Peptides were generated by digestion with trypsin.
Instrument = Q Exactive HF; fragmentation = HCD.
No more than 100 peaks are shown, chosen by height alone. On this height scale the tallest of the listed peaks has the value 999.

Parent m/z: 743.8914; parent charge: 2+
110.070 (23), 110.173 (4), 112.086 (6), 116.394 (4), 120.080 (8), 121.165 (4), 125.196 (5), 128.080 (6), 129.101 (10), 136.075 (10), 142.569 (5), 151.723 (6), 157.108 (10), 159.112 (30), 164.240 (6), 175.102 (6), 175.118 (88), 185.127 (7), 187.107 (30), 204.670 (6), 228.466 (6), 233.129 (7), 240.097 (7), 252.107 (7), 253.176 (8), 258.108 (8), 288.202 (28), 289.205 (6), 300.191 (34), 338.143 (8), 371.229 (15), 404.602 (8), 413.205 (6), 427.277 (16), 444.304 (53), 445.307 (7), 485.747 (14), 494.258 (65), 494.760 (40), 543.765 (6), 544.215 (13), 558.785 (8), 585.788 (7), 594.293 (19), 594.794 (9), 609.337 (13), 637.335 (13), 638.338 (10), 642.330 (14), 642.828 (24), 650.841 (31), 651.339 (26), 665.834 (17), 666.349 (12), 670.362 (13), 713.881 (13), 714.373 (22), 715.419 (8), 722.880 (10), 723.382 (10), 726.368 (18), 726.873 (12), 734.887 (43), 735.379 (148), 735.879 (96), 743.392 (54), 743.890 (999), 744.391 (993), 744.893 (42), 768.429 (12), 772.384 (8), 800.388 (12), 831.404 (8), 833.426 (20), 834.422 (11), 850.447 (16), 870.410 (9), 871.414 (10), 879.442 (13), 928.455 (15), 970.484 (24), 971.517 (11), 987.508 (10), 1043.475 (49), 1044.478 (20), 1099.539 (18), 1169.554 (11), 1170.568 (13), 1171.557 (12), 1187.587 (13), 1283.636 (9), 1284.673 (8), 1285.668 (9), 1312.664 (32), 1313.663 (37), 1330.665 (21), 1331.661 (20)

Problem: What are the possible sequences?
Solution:
1. SVLAEHYQDLRR (secure, 99%)

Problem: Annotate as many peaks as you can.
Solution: 175.118 is y(1) +R; 444.304 is y(3) +LR; 850.447 is y(6) +YQD; 987.508 is y(7) +H; 494.258 is y(7)^2; 558.785 is y(8)^2 +E; 1187.587 is y(9) +A; 594.293 is y(9)^2; 650.841 is y(10)^2 +L; 187.107 is b(2) +SV; 300.191 is b(3) +L; 371.229 is b(4) +A; 637.335 is b(6) +EH; 800.388 is b(7) +Y; 928.455 is b(8) +Q; 1043.475 is b(9) +D; 1312.664 is b(11) +LR; 157.108 is y(1)-H2O; 427.277 is y(3)-NH3; 670.362 is y(5)-NH3; 833.426 is y(6)-NH3; 970.484 is y(7)-NH3; 485.747 is y(7)-NH3^2; 1099.539 is y(8)-NH3; 1169.554 is y(9)-H2O; 1170.568 is y(9)-NH3; 585.788 is y(9)-NH3^2; 1283.636 is y(10)-NH3; 642.330 is y(10)-NH3^2; 159.112 is a(2); 609.337 is a(6); 1284.673 is a(11); 734.887 is prec-H2O^2; 735.379 is prec-NH3^2; 743.890 is prec^2; 185.127 is LA internal; 338.143 is AEH internal; 544.215 is HYQD internal; 110.070 is imm. H; 112.086 is imm. R-NH3; 136.075 is imm. Y; 445.307 is y(3)+i; 494.760 is y(7)^2+i; 594.794 is y(9)^2+i; 638.338 is b(6)+i; 651.339 is y(10)^2+i; 735.879 is prec-NH3^2+i; 744.391 is prec^2+i; 744.893 is prec^2+2i; 834.422 is y(6)-NH3+i; 1044.478 is b(9)+i; 1285.668 is a(11)+i; 1313.663 is b(11)+i

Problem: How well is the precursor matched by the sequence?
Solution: We calculate m/z 743.8917, so the error is -0.4 ppm.

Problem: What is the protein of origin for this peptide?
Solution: Nucleoside diphosphate kinase, mitochondrial (NME4, O00746), residues 79 to 90.

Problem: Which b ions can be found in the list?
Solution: b2, b3, b4, b6, b7, b8, b9 and b11.